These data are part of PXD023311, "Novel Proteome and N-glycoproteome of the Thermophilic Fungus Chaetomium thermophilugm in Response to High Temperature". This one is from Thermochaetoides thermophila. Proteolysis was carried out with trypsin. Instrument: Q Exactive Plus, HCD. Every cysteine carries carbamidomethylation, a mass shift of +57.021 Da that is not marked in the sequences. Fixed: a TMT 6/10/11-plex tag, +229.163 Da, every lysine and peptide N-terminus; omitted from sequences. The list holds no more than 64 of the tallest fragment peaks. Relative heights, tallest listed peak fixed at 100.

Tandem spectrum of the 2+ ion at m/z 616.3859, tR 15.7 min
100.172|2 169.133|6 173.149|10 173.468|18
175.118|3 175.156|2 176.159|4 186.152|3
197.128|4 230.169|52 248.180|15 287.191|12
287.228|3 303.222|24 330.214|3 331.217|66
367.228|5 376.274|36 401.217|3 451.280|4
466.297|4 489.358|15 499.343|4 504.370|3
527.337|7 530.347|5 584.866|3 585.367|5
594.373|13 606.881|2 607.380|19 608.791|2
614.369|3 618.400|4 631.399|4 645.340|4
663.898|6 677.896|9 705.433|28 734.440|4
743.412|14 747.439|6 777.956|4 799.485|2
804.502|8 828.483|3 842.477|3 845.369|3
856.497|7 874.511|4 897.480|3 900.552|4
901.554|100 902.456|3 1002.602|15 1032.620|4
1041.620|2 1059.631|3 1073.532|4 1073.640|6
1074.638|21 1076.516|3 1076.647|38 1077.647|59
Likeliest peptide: TPVSEIK 0.99
Modified residues: only the fixed ones; Precursor mass error: -1.4 ppm; Bonds covered: 6 of 6; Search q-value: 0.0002; Source protein: Uncharacterized protein (CTHT_0043980, G0S8Z4); Species: Chaetomium thermophilum
Marked peaks: {"y6": 901.55, "b1": 331.22, "cleaved tag": 230.17, "y1": 376.27, "y4": 705.43, "a1": 303.22, "prec-H2O^2": 607.38, "y2": 489.36, "b5": 743.41, "y5": 804.50, "b3": 527.34, "b6": 856.50, "internal PV-CO": 169.13, "y3": 618.40, "y6^2": 451.28, "internal PV": 197.13, "a3": 499.34, "b4": 614.37}